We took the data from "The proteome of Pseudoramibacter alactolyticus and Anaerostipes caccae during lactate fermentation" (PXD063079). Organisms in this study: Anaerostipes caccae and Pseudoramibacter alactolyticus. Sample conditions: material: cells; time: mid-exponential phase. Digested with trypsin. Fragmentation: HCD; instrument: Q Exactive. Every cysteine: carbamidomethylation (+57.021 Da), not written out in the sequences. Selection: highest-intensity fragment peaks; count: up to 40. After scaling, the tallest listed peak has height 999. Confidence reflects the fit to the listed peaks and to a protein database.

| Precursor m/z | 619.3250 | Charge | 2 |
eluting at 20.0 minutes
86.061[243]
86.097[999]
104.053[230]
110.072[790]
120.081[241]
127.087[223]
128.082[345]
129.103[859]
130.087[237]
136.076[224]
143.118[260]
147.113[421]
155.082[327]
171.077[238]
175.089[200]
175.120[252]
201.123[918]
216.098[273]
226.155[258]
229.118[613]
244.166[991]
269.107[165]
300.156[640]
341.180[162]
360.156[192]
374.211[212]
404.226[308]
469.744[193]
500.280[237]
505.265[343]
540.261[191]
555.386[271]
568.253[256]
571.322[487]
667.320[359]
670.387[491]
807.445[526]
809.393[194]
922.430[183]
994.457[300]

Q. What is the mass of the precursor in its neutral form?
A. Subtract 1.00728 from the m/z and multiply the result by 2: 1236.635 Da.

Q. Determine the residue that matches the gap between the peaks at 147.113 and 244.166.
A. The gap amounts to 97.053; the matching residue is proline (P) at residue mass 97.053.

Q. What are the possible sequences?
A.
1. DIAMHVAAANPK	0.99

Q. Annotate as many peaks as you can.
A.
- 147.113: y1 +K
- 244.166: y2 +P
- 500.280: y5 +AAN
- 571.322: y6 +A
- 670.387: y7 +V
- 807.445: y8 +H
- 404.226: y8++
- 469.744: y9++ +M
- 505.265: y10++ +A
- 229.118: b2 +DI
- 300.156: b3 +A
- 568.253: b5 +MH
- 667.320: b6 +V
- 809.393: b8 +AA
- 129.103: y1-H2O
- 130.087: y1-NH3
- 226.155: y2-H2O
- 341.180: y3-NH3
- 201.123: a2
- 540.261: a5
- 269.107: int MH
- 86.097: immonium L/I
- 104.053: immonium M
- 110.072: immonium H